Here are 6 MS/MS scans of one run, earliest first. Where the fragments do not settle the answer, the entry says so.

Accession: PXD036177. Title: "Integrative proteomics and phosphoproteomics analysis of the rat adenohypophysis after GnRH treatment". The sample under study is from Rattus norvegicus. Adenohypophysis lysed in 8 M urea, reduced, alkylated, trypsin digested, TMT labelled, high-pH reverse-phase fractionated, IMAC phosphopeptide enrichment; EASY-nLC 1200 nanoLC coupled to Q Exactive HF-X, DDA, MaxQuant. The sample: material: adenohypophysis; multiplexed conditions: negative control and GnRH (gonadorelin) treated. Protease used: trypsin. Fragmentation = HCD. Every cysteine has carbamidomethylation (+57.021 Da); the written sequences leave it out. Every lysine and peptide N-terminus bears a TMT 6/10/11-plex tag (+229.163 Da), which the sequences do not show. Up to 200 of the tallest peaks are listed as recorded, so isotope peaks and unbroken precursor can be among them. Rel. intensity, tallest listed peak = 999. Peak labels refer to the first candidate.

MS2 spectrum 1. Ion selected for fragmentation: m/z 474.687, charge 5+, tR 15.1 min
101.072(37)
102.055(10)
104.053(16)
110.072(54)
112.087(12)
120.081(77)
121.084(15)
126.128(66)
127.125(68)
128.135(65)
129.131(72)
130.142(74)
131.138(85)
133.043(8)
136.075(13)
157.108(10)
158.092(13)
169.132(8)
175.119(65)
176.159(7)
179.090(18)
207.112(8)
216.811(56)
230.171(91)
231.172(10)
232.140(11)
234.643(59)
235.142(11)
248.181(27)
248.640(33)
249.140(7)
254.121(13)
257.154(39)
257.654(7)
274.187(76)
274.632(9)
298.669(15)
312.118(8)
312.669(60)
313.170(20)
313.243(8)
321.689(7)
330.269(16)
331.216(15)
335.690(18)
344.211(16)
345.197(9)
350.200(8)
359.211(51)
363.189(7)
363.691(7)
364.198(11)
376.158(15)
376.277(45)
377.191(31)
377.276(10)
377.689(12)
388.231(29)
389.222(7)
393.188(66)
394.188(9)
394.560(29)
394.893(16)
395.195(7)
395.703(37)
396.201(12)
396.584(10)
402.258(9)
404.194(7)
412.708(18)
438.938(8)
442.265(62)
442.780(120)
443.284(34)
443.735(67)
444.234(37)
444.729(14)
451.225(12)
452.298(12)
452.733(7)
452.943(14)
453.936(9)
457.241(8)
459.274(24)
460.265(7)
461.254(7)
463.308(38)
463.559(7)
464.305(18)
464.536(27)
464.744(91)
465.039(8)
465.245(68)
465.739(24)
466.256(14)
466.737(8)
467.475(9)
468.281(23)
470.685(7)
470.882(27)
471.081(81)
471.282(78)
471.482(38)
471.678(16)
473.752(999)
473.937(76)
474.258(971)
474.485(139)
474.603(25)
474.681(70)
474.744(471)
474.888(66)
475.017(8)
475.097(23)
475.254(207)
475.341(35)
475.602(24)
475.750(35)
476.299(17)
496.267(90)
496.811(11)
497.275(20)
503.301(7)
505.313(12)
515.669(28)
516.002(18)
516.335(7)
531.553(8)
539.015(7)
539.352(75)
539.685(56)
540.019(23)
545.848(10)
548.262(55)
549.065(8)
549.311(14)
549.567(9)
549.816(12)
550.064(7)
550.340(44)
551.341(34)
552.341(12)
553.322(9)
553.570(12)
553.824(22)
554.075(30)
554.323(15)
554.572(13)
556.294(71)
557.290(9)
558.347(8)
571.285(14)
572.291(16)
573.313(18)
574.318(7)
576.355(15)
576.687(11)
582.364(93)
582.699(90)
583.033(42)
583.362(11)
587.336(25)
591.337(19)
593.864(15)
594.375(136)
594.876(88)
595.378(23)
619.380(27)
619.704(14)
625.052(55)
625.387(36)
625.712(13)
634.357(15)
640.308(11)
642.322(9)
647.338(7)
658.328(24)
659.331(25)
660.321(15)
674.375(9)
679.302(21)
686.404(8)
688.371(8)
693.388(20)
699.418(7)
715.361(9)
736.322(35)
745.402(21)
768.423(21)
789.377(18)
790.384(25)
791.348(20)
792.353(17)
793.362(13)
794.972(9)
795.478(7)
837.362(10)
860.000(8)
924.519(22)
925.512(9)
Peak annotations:
y1 376.277
y2 505.313
y3 634.357
y4(3+) 331.216
y5(2+) 545.848
y6(2+) 594.375
y6(3+) 396.584
y7(3+) 515.669
y8(3+) 539.352
y9(3+) 582.364
y10(3+) 625.052
b1 359.211
b2 496.267
b2(2+) 248.640
b3(2+) 312.669
b4(2+) 377.191
b5(2+) 412.708
b6(2+) 591.337
b6(3+) 394.560
b5-NH3(2+) 404.194
a2 468.281
precursor-H2O(5+) 470.882
precursor-NH3(5+) 471.081
precursor(5+) 474.485
int(EAK) 558.347
int(QEAK) 686.404
immonium Q 101.072
immonium E 102.055
immonium H 110.072
tag ion 230.171
reporter 126.128
reporter 127.125
reporter 128.135
reporter 129.131
reporter 130.142
reporter 131.138
tag ion isotope 231.172
b2(2+) isotope 249.140
b3(2+) isotope 313.170
y1 isotope 377.276
b4(2+) isotope 377.689
b6(3+) isotope 394.893
precursor-NH3(5+) isotope 471.282
precursor-NH3(5+) 2nd isotope 471.482
precursor(5+) isotope 474.681
b2 isotope 497.275
y7(3+) isotope 516.002
y7(3+) 2nd isotope 516.335
y8(3+) isotope 539.685
y8(3+) 2nd isotope 540.019
y9(3+) isotope 582.699
y9(3+) 2nd isotope 583.033
y6(2+) isotope 594.876
y6(2+) 2nd isotope 595.378
y10(3+) isotope 625.387
Best match: EHQEAKPVKEEK with an M+1 precursor
Assignment confidence: firm, 99%
Matched intensity: 30%
Order taken from the database: none

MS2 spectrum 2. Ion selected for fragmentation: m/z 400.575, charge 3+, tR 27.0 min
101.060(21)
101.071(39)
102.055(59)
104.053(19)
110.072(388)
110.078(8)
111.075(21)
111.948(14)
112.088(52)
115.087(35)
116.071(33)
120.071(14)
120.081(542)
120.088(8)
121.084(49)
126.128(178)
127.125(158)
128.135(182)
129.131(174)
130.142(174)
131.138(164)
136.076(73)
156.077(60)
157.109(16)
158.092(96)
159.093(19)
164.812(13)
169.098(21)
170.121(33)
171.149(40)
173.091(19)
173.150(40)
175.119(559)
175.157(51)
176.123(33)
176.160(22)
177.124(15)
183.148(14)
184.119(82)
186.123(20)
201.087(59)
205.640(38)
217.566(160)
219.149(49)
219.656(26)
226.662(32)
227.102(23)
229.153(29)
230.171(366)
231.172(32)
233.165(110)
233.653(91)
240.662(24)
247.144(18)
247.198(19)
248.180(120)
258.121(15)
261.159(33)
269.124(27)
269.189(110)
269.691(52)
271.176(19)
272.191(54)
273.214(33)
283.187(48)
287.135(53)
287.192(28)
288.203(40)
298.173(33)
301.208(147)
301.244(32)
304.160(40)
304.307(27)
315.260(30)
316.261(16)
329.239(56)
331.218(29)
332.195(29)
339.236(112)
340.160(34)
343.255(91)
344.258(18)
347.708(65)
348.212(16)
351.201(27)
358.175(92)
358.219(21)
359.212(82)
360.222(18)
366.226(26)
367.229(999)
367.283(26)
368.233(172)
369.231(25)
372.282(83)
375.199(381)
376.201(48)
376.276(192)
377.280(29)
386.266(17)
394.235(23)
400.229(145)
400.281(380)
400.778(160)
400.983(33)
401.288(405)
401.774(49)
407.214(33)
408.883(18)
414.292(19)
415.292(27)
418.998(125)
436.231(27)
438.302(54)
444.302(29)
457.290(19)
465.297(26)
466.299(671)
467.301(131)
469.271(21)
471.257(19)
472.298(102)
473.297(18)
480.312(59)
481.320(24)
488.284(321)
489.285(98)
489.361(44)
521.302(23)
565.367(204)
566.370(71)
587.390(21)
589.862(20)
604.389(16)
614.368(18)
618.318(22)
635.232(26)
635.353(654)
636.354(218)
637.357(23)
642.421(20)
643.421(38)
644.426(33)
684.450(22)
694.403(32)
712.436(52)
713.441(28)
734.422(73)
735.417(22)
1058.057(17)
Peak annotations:
y1 175.119
y2 304.160
y3 375.199
y4 488.284
y5 635.353
y6 734.422
b1 367.229
b1(2+) 184.119
b2 466.299
b2(2+) 233.653
b3 565.367
b3(2+) 283.187
b4 712.436
y1-H2O 157.109
y1-NH3 158.092
y2-NH3 287.135
y3-NH3 358.175
y4-NH3 471.257
a1 339.236
a2 438.302
int(AQ[Deamidated]-CO) 173.091
int(AQ[Deamidated]) 201.087
int(VF-CO) 219.149
int(FI-CO) 233.165
int(VF) 247.144
int(FI) 261.159
int(FIA) 332.195
immonium H 110.072
immonium R-NH3 112.088
immonium F 120.081
tag ion 230.171
reporter 126.128
reporter 127.125
reporter 128.135
reporter 129.131
reporter 130.142
reporter 131.138
immonium H isotope 111.075
immonium F isotope 121.084
y1 isotope 176.123
tag ion isotope 231.172
b1 isotope 368.233
y3 isotope 376.201
b2 isotope 467.301
y4 isotope 489.285
b3 isotope 566.370
y5 isotope 636.354
y5 2nd isotope 637.357
b4 isotope 713.441
Best match: HVVFIAQ[Deamidated]R
Assignment confidence: firm, 99%
Matched intensity: 63%
Order taken from the database: none

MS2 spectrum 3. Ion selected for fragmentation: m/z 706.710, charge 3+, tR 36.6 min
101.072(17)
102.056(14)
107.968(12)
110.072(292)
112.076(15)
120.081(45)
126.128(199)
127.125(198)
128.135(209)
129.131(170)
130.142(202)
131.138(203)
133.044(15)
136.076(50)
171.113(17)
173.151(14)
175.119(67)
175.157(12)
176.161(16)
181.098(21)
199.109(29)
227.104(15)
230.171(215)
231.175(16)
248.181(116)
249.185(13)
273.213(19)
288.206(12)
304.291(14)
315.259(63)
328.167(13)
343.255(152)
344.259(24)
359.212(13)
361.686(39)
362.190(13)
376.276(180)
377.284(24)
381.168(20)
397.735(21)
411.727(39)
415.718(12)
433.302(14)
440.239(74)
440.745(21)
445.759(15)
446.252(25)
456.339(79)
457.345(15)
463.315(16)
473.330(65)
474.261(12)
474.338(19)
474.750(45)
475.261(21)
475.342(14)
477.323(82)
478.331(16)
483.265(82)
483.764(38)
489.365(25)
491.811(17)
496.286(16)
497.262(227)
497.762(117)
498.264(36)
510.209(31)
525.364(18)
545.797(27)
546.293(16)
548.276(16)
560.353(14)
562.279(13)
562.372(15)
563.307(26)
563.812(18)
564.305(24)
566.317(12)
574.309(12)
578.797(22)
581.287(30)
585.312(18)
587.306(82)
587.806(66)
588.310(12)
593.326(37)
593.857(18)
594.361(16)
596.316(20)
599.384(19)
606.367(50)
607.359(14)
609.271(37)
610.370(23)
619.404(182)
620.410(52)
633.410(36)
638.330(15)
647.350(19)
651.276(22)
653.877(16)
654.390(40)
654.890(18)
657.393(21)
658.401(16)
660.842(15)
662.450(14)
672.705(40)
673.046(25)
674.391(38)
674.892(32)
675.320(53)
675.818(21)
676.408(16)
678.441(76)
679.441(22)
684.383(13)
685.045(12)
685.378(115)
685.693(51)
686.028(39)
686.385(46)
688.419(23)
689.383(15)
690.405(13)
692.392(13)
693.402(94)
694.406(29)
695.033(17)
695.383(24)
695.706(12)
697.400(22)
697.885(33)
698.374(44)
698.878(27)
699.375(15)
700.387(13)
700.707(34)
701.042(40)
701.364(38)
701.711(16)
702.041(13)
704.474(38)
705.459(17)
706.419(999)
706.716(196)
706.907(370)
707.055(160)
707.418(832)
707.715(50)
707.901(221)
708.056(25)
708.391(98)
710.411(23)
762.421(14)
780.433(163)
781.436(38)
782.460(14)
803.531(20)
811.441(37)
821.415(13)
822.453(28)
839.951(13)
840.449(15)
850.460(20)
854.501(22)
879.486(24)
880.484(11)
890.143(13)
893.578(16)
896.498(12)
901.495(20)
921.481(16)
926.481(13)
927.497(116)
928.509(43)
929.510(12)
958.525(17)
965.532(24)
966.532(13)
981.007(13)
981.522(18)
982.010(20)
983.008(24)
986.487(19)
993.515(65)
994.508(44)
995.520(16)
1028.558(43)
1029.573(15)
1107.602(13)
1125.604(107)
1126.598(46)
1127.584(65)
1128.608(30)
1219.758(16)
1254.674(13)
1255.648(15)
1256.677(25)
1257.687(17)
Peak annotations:
y1 376.276
y2 477.323
y3 606.367
y4 693.402
y5 780.433
y6 927.497
y7 1028.558
y8 1125.604
y8(2+) 563.307
b1 343.255
b3 525.364
b4 685.378
b5 822.453
b5(2+) 411.727
b6 879.486
b6(2+) 440.239
b7 993.515
b7(2+) 497.262
b8(2+) 545.797
b9(2+) 596.316
b13(2+) 821.415
y5-H2O 762.421
y8-H2O 1107.602
b9-H2O(2+) 587.306
b10-H2O(2+) 660.842
a1 315.259
a4 657.393
precursor-H2O(3+) 700.707
int(PT-CO) 171.113
int(PT-H2O) 181.098
int(PT) 199.109
immonium E 102.056
immonium H 110.072
immonium F 120.081
immonium C(cam) 133.044
tag ion 230.171
reporter 126.128
reporter 127.125
reporter 128.135
reporter 129.131
reporter 130.142
reporter 131.138
tag ion isotope 231.175
b1 isotope 344.259
b6(2+) isotope 440.745
y2 isotope 478.331
b7(2+) isotope 497.762
b7(2+) 2nd isotope 498.264
y8(2+) isotope 563.812
b9-H2O(2+) isotope 587.806
b9-H2O(2+) 2nd isotope 588.310
a4 isotope 658.401
b4 isotope 686.385
y4 isotope 694.406
precursor-H2O(3+) isotope 701.042
y5 isotope 781.436
b6 isotope 880.484
y6 isotope 928.509
y6 2nd isotope 929.510
y8 isotope 1126.598
Best match: IS[Dehydrated]LCHGNPTFSSETK
Assignment confidence: good, 85%
Matched intensity: 41%
Order taken from the database: S2-L3

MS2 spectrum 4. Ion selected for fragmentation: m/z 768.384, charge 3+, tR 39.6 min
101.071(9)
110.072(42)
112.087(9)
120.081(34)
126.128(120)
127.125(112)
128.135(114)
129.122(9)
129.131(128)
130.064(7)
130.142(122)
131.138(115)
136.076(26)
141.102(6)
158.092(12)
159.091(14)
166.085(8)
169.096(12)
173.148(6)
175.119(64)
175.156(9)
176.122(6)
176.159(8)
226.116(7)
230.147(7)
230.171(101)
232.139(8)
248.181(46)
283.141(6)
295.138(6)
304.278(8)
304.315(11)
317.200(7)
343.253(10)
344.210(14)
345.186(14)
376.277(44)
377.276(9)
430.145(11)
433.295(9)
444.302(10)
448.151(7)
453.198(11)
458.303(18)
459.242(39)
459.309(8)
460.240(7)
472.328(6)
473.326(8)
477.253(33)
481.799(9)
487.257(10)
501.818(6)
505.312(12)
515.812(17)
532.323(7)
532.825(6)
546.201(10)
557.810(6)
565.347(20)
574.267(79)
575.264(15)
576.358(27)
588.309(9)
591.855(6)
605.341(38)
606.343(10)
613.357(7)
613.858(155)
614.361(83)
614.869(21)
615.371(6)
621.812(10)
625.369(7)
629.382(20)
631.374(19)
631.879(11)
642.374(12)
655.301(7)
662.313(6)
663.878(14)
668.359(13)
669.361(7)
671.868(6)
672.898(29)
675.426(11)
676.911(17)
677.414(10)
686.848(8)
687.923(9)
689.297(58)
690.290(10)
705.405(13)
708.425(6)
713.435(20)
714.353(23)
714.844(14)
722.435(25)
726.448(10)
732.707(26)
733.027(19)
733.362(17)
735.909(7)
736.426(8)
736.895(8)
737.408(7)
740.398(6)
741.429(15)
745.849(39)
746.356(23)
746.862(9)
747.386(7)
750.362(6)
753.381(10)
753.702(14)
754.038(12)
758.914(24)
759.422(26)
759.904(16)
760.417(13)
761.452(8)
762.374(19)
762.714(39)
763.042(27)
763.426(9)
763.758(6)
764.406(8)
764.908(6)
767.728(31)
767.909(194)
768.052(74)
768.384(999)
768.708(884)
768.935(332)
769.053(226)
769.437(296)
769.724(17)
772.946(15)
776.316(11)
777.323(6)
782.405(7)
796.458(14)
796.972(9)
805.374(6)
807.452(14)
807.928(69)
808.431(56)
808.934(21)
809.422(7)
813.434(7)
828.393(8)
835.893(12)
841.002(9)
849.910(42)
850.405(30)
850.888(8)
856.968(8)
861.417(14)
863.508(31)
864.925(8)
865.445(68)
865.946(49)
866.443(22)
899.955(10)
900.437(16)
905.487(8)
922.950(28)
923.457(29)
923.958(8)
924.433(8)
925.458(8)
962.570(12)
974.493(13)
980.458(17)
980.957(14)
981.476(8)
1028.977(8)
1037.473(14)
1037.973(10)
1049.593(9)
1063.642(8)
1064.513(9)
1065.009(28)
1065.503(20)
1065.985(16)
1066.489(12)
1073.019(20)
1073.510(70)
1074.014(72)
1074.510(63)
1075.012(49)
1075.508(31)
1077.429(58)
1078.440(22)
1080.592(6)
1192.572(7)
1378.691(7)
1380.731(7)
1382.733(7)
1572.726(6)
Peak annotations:
y1 175.119
y2 232.139
y5 605.341
y6(2+) 481.799
y7 1063.642
y7(2+) 532.323
y8(2+) 613.858
y10(2+) 764.406
y11(2+) 807.928
y12(2+) 865.445
y13(2+) 922.950
y14(2+) 980.458
b1 344.210
b2 459.242
b3 574.267
b4 689.297
b5 776.316
b7 1077.429
b10(2+) 849.910
b14(2+) 1065.009
y1-NH3 158.092
y5-NH3 588.309
precursor-H2O(3+) 762.374
precursor-NH3(3+) 762.714
precursor(3+) 768.384
int(TK) 459.309
immonium R-NH3 112.087
immonium Y 136.076
immonium W 159.091
tag ion 230.171
reporter 126.128
reporter 127.125
reporter 128.135
reporter 129.131
reporter 130.142
reporter 131.138
y1 isotope 176.122
y7(2+) isotope 532.825
y5 isotope 606.343
y8(2+) isotope 614.361
y8(2+) 2nd isotope 614.869
y8(2+) 3rd isotope 615.371
precursor-NH3(3+) isotope 763.042
y10(2+) isotope 764.908
b5 isotope 777.323
y11(2+) isotope 808.431
y11(2+) 2nd isotope 808.934
b10(2+) isotope 850.405
y12(2+) isotope 865.946
y12(2+) 2nd isotope 866.443
y13(2+) isotope 923.457
y13(2+) 2nd isotope 923.958
y14(2+) isotope 980.957
b14(2+) isotope 1065.503
b7 isotope 1078.440
Best match: NDN[Deamidated]DSWDYTKPYLGR
Assignment confidence: firm, 99%
Matched intensity: 44%
Order taken from the database: W6-D7, P11-L13

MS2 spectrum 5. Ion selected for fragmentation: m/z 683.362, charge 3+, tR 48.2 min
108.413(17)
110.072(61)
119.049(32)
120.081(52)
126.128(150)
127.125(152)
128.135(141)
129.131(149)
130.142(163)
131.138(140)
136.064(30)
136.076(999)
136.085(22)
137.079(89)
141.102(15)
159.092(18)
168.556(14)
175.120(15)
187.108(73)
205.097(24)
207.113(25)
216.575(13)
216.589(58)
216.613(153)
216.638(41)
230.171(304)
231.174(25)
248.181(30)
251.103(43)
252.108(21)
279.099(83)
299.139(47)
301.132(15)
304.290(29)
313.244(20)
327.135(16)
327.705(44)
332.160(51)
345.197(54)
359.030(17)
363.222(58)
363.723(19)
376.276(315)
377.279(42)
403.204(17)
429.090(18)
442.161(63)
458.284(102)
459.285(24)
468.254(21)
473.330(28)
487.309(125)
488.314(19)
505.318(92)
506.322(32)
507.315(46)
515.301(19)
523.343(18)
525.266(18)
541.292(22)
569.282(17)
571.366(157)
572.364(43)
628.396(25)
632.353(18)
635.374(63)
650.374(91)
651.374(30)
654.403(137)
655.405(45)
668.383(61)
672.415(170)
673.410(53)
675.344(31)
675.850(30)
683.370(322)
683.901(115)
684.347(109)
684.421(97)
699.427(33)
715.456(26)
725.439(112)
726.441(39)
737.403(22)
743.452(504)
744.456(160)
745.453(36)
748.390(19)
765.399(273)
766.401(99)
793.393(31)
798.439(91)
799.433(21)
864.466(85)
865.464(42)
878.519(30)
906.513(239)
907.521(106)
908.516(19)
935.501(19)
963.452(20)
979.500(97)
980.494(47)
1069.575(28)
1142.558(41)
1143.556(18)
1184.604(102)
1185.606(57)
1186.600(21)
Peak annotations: -
Best match: not identified

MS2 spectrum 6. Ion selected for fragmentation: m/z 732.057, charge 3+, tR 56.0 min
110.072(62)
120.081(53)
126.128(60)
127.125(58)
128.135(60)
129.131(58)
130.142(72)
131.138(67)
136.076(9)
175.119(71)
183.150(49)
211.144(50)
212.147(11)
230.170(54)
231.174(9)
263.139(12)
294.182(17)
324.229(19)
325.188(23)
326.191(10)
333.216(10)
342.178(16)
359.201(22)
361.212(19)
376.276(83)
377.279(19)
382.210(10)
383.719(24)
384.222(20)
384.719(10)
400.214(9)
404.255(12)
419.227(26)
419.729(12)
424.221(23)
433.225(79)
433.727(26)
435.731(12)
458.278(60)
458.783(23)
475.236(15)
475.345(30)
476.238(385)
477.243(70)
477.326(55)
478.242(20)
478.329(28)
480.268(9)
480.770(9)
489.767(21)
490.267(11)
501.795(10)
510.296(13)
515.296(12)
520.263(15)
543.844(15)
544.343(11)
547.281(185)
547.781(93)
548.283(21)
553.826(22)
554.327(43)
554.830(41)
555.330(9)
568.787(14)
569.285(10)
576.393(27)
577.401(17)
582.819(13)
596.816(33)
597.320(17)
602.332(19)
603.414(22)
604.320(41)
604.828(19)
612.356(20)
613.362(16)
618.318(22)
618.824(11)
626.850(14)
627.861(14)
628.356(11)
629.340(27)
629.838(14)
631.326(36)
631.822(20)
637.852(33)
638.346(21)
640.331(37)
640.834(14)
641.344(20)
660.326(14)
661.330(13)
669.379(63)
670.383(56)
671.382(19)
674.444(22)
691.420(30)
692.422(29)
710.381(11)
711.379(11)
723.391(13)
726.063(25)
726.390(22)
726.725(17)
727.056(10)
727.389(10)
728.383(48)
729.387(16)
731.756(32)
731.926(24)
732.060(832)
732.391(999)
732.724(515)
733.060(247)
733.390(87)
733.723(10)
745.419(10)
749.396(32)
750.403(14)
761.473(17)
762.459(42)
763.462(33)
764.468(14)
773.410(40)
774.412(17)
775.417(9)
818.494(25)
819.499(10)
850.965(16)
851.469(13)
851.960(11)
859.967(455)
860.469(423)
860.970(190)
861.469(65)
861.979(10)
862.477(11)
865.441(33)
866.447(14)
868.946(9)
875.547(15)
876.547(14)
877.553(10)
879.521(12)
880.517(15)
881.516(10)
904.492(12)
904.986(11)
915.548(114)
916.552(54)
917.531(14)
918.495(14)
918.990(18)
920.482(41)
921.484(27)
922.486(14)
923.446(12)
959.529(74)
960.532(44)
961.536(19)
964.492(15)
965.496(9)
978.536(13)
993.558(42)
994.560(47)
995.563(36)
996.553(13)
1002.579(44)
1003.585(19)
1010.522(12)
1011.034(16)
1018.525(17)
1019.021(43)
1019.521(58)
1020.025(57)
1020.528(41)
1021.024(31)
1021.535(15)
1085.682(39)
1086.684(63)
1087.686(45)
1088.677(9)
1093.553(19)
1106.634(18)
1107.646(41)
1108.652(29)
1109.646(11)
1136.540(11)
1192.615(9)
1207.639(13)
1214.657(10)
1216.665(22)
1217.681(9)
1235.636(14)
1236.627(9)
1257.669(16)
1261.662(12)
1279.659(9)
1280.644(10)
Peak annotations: -
Best match: not identified